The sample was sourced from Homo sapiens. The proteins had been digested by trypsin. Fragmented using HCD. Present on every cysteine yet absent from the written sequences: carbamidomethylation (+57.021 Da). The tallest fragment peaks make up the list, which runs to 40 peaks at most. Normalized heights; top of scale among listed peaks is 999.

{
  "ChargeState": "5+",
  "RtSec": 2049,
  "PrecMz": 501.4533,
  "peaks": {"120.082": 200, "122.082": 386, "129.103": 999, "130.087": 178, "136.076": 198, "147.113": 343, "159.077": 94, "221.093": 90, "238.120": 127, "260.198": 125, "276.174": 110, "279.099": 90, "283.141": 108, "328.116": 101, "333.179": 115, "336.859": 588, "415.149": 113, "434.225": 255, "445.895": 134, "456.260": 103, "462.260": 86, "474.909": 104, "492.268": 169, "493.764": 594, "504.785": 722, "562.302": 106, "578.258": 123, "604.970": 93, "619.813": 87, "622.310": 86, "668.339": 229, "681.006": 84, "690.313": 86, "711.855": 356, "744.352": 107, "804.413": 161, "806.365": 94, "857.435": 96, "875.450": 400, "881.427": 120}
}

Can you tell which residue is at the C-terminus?
Lysine, written K.

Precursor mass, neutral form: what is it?
In daltons, 2502.230, from (m/z − 1.00728) × 5.

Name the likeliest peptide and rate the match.
NGKYDLDFKSPDDPARHITGEK
How sure: 99%

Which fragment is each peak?
147.113 y(1), 333.179 y(3), 434.225 y(4), 456.260 y(8)++, 504.785 y(9)++, 336.859 y(9)+++, 562.302 y(10)++, 619.813 y(11)++, 668.339 y(12)++, 445.895 y(12)+++, 711.855 y(13)++, 474.909 y(13)+++, 604.970 y(16)+++, 681.006 y(18)+++, 578.258 b(5), 806.365 b(7), 129.103 y(1)-H2O, 130.087 y(1)-NH3, 283.141 b(3)-NH3, 159.077 TG internal, 276.174 FK internal, 279.099 YD internal, 328.116 PDD internal, 415.149 SPDD internal, 462.260 PARH internal, 120.082 Imm-F, 136.076 Imm-Y

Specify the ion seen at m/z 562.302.
The peak at m/z 562.302 comes from y(10)++, that is, the last 10 residues (DPARHITGEK), charge 2+.

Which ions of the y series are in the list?
y1, y3, y4, y8, y9, y10, y11, y12, y13, y16 and y18.

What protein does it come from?
Beta-enolase (ENO3, P13929), residues 254 to 275.